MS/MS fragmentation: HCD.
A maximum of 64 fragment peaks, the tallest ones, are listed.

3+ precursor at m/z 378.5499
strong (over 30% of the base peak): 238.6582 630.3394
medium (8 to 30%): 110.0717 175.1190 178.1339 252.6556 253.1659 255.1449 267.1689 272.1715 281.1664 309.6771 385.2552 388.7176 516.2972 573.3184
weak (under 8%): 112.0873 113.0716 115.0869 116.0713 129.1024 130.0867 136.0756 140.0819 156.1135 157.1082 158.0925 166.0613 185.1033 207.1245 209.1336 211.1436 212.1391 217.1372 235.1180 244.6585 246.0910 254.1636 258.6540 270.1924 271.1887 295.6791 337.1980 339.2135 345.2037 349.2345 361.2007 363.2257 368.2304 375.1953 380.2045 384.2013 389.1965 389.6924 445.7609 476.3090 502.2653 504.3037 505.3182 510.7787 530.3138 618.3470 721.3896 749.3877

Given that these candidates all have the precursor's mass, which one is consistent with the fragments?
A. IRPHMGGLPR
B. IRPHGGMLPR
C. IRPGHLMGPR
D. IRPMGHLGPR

Selected: B, IRPHGGMLPR. Matched fragment ions of the b and y series: 11 for A, 17 for B, 7 for C and 5 for D.

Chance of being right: 0.99
Peaks accounted for: imm(H) at 110.0717, imm(R-NH3) at 112.0873, y1-H2O at 157.1082, y1-NH3 at 158.0925, y1 at 175.1190, internal-PH-CO at 207.1245, internal-LP at 211.1436, internal-PH at 235.1180, internal-GGM at 246.0910, b4 2+ at 252.6556, b2-NH3 at 253.1659, y2-NH3 at 255.1449, y4 2+ at 258.6540, b2 at 270.1924, y2 at 272.1715, b5 2+ at 281.1664, b6 2+ at 309.6771, b3-H2O at 349.2345, y3-NH3 at 368.2304, b7 2+ at 375.1953, y7 2+ at 384.2013, y3 at 385.2552, a4 at 476.3090, y9-NH3 2+ at 502.2653, b4 at 504.3037, y9 2+ at 510.7787, y4 at 516.2972, y5 at 573.3184, b6 at 618.3470, y6 at 630.3394, a7 at 721.3896, b7 at 749.3877